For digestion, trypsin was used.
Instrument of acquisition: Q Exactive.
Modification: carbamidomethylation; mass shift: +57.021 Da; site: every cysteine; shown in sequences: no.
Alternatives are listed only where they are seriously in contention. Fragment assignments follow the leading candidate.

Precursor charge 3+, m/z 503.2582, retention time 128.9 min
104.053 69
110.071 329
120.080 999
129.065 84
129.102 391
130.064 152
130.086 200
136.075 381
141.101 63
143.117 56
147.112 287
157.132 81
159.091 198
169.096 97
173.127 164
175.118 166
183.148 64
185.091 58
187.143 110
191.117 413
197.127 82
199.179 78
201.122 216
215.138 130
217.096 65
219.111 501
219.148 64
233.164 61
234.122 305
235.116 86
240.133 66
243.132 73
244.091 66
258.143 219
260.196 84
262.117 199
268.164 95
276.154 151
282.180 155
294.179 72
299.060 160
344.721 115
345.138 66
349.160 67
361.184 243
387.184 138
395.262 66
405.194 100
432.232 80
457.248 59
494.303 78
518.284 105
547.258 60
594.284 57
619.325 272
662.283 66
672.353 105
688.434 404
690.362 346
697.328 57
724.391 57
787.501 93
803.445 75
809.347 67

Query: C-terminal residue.
Lysine, symbol K.

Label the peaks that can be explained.
y1 +K (147.112), y2 +E (276.154), y3 +E (405.194), y4 +L (518.284), y5 +T (619.325), y6 +A (690.362), y7 +L (803.445), b2 +NF (262.117), b3 +V (361.184), y1-H2O (129.102), y1-NH3 (130.086), y2-H2O (258.143), y3-H2O (387.184), y6-H2O (672.353), y8-H2O^2 (457.248), a2 (234.122), internal-TDQ (345.138), immonium F (120.080)

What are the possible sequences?
NFVTDQLATLEEK (prob. 99%)

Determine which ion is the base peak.
mz=120.080; ion=immonium F; description=the immonium ion of phenylalanine

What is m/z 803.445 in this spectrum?
m/z 803.445 is labelled y7, which refers to the last 7 residues (LATLEEK), charge 1+.